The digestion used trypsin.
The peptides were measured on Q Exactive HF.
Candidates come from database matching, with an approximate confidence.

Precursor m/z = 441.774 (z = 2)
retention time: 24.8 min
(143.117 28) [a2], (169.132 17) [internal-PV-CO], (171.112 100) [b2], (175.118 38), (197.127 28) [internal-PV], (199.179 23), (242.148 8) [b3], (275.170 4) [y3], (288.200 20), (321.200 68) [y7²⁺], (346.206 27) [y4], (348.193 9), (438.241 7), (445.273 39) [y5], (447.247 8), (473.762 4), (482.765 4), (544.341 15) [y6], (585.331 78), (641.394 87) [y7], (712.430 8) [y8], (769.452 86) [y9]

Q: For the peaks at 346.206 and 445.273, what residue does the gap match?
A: The separation is 99.067, consistent with valine (V) at residue mass 99.068.

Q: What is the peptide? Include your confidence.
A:
1) IGAPVVAGAK (confidence 0.99)

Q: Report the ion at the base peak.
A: The signal at m/z 171.112 corresponds to b2, namely the first 2 residues (IG), charge 1+.

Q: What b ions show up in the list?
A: b2 and b3.

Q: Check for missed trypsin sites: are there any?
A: No, none.